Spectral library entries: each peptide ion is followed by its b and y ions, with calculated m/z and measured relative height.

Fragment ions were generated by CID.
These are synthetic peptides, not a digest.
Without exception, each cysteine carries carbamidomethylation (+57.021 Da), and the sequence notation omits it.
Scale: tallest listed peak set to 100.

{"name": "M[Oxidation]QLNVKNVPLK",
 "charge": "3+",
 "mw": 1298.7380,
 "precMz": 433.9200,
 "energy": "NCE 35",
 "ions": [[147.113, 8, "y1"], [179.128, 1, "y3(2+)"], [228.663, 4, "y4(2+)"], [260.197, 5, "y2"], [276.101, 11, "b2"], [285.684, 3, "y5(2+)"], [349.732, 5, "y6(2+)"], [357.250, 100, "y3"], [365.699, 13, "b6(2+)"], [389.185, 22, "b3"], [399.266, 6, "y7(2+)"], [422.721, 19, "b7(2+)"], [456.318, 46, "y4"], [472.255, 24, "b8(2+)"], [503.228, 12, "b4"], [512.829, 21, "y9(2+)"], [520.781, 7, "b9(2+)"], [570.361, 30, "y5"], [577.324, 17, "b10(2+)"], [602.297, 2, "b5"], [698.456, 7, "y6"], [730.392, 3, "b6"], [797.524, 2, "y7"]]}

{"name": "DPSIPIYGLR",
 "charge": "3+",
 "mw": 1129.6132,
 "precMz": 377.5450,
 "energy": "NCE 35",
 "ions": [[175.119, 5, "y1"], [213.087, 3, "b2"], [254.648, 67, "y4(2+)"], [288.203, 6, "y2"], [300.119, 7, "b3"], [345.224, 59, "y3"], [359.716, 27, "y6(2+)"], [413.203, 3, "b4"], [459.774, 5, "y8(2+)"], [508.288, 100, "y4"], [510.256, 29, "b5"], [623.340, 46, "b6"]]}

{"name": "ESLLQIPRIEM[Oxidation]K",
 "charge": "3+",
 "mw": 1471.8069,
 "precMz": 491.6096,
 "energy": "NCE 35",
 "ions": [[294.148, 2, "y2"], [395.218, 30, "y6(2+)"], [451.760, 95, "y7(2+)"], [515.789, 100, "y8(2+)"], [572.331, 19, "y9(2+)"], [628.873, 6, "y10(2+)"]]}

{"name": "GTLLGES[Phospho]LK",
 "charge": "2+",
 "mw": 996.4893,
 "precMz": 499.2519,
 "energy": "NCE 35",
 "ions": [[147.113, 3, "y1"], [159.076, 2, "b2"], [260.197, 3, "y2"], [272.160, 19, "b3"], [363.675, 3, "y6(2+)"], [385.245, 40, "b4"], [420.217, 23, "y7(2+)"], [427.195, 12, "y3"], [442.266, 15, "b5"], [470.741, 36, "y8(2+)"], [556.238, 7, "y4"], [571.309, 6, "b6"], [613.259, 100, "y5"], [726.343, 39, "y6"], [738.307, 4, "b7"], [839.427, 11, "y7"], [851.391, 6, "b8"]]}